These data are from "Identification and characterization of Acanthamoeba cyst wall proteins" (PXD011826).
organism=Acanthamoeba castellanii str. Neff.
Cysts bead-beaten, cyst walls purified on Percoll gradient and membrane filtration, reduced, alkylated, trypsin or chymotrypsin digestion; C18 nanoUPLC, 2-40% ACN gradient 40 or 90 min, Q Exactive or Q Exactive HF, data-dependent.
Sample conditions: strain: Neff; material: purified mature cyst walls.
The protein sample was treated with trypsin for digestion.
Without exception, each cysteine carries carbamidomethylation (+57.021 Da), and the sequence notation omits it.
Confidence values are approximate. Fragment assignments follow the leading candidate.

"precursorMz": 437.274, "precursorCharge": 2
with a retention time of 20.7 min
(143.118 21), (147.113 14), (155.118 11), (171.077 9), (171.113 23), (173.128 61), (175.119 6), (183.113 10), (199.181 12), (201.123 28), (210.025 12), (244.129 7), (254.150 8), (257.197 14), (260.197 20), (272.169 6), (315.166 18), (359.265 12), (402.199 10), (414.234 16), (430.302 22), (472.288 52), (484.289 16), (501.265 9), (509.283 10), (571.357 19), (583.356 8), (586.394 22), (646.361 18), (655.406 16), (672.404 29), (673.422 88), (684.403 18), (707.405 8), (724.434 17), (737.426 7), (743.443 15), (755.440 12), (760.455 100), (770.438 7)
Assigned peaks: internal-VA-CO = 143.12; y1 = 147.11; internal-VA = 171.11; a2 = 173.13; b2-H2O = 183.11; b2 = 201.12; internal-SGV = 244.13; y2 = 260.20; internal-SGVA = 315.17; y3 = 359.27; y4 = 430.30; y6 = 586.39; y7 = 673.42; y8 = 760.46
Call: LSSGVAVLK 99%
Mods: none; Calculated mass: 872.5331 Da; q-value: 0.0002